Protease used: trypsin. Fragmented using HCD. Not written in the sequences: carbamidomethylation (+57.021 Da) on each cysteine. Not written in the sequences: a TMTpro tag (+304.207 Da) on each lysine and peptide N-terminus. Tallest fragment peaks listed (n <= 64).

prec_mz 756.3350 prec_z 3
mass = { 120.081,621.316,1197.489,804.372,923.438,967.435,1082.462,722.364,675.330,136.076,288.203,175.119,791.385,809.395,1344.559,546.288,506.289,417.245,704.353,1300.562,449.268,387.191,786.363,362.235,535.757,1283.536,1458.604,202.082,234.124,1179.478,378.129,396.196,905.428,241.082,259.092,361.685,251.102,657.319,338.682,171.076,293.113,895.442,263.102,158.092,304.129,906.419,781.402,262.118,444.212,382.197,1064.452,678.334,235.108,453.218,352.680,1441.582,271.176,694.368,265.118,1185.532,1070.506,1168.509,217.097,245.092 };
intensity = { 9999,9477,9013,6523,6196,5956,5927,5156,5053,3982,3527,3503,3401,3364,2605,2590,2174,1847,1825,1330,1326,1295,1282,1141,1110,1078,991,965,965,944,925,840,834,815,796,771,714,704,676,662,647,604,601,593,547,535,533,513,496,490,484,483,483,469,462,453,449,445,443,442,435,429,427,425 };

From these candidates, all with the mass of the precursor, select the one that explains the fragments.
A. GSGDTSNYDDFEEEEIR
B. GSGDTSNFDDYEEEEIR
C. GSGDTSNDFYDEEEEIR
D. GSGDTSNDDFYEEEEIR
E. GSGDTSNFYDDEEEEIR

The answer is GSGDTSNFDDYEEEEIR, option B. Matching b and y ions: 15 for A, 21 for B, 17 for C, 17 for D and 17 for E.

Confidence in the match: very strong, 99%
Identified fragments: 175.119: y1 +R, 288.203: y2 +I, 417.245: y3 +E, 546.288: y4 +E, 675.330: y5 +E, 804.372: y6 +E, 967.435: y7 +Y, 1082.462: y8 +D, 1197.489: y9 +D, 1344.559: y10 +F, 1458.604: y11 +N, 362.235: b1 +G, 449.268: b2 +S, 506.289: b3 +G, 621.316: b4 +D, 722.364: b5 +T, 809.395: b6 +S, 923.438: b7 +N, 1070.506: b8 +F, 1185.532: b9 +D, 1300.562: b10 +D, 158.092: y1-17, 271.176: y2-17, 657.319: y5-18, 786.363: y6-18, 1064.452: y8-18, 1179.478: y9-18, 1441.582: y11-17, 704.353: b5-18, 791.385: b6-18, 905.428: b7-18, 906.419: b7-17, 1168.509: b9-17, 1283.536: b10-17, 694.368: a5, 781.402: a6, 895.442: a7, 202.082: int. SN, 234.124: int. NF-28, 235.108: int. FD-28, 241.082: int. EE-18, 259.092: int. EE, 262.118: int. NF, 263.102: int. FD, 265.118: int. YE-28, 293.113: int. YE, 378.129: int. FDD, 120.081: Imm-F, 136.076: Imm-Y